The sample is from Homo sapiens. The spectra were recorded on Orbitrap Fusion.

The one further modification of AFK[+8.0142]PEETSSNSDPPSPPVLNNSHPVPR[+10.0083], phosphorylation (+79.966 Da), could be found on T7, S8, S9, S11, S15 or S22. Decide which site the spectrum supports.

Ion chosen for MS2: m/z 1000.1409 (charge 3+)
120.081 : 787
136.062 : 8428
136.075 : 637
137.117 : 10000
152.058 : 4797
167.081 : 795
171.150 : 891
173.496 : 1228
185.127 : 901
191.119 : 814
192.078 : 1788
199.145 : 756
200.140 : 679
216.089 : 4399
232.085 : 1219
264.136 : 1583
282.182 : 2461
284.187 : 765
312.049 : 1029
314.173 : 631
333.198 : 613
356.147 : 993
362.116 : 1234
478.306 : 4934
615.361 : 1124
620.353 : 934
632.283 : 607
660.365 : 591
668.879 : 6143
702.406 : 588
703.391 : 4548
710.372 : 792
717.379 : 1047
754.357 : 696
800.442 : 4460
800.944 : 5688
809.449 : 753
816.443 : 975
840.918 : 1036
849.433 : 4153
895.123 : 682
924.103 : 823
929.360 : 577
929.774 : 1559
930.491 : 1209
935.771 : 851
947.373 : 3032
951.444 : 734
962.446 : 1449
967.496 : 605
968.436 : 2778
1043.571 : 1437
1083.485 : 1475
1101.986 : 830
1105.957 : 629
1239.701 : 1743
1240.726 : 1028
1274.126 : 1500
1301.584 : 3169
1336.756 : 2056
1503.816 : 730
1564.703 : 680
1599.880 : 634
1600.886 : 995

Placement on S15 fits y15++ at 849.433 and b12 at 1301.584; placement on S11 does not. S15, not S9, is consistent with y15++ at 849.433 and b12 at 1301.584. The site that agrees with y15++ at 849.433 and b12 at 1301.584 is S15 and not S8. The modification lies on S15, hence AFK[+8.0142]PEETSSNSDPPS[+79.9663]PPVLNNSHPVPR[+10.0083].

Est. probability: 99%
Annotated peaks: 120.08 = F immonium, 185.13 = y1, 191.12 = a2, 282.18 = y2, 284.19 = int(FK[+8.0142]), 356.15 = int(PEE), 362.12 = int(PPS[+79.9663]), 478.31 = y4, 615.36 = y5, 620.35 = y11++, 660.37 = y12-NH3++, 668.88 = y12++, 702.41 = y6, 703.39 = y13-H3PO4++, 710.37 = b6, 800.44 = y15-H3PO4++, 800.94 = y15-H3PO4++ isotope, 816.44 = y7, 840.92 = y15-NH3++, 849.43 = y15++, 930.49 = y8, 967.50 = parent-H3PO4+++, 1043.57 = y9, 1083.49 = b20-NH3++, 1239.70 = y11, 1301.58 = b12, 1336.76 = y12, 1564.70 = b15-H3PO4, 1599.88 = y15-H3PO4, 1600.89 = y15-H3PO4 isotope